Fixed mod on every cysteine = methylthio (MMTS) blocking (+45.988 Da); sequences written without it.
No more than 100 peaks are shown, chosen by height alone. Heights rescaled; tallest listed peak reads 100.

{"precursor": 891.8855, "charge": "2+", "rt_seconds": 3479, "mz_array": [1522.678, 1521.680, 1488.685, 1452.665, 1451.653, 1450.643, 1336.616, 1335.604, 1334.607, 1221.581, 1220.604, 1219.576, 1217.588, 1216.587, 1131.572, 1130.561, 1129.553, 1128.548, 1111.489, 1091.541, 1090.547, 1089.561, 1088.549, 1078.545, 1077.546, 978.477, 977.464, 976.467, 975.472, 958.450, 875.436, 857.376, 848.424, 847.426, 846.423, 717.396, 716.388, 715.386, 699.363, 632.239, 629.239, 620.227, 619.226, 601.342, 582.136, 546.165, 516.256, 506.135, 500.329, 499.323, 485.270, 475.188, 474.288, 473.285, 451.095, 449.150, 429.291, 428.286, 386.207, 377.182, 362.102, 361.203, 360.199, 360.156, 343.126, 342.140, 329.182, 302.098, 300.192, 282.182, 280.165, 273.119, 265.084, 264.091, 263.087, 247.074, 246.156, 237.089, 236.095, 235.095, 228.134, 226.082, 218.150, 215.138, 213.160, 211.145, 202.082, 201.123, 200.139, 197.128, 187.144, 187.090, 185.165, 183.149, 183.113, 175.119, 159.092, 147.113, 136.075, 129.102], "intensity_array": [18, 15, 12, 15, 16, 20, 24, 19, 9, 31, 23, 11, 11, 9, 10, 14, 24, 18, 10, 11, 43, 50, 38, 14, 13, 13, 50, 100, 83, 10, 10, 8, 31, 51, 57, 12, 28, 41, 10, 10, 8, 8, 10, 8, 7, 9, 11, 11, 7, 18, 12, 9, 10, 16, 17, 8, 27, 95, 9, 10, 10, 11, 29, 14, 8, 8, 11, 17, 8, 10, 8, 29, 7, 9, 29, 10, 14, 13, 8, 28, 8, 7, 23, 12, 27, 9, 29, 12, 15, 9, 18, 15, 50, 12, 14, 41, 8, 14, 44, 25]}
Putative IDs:
1. LCADDMLEMNQLNAR, probability 99%
PTMs: only the fixed ones; Molecular formula: C70H119N21O25S4; Theoretical neutral mass: 1781.7569 Da; Intensity explained: 43%; Bond coverage: 12 of 14; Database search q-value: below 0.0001; Measured neutral mass: 1781.756 Da
Assigned peaks:
y1	175.119
y2	246.156
y3	360.199
y4	473.285
y5	601.342
y6	715.386
y7	846.423
y8	975.472
y9	1088.549
y10	1219.576
y11	1334.607
b2	263.087
b4	449.150
y8-NH3	958.450
b5-H2O	546.165
a2	235.095
int. ADD	302.098
int. DML	360.156
int. DDM	362.102
int. CADD	451.095
int. DDML	475.188
a2 13C	236.095
b2 13C	264.091
y3 13C	361.203
y4 13C	474.288
y6 13C	716.388
y6 13C2	717.396
y7 13C	847.426
y7 13C2	848.424
y8 13C	976.467
y8 13C2	977.464
y9 13C	1089.561

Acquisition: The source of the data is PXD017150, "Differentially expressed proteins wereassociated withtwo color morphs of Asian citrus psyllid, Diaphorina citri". Sample organism: Diaphorina citri. Cleaved with trypsin. Spectra from Q Exactive.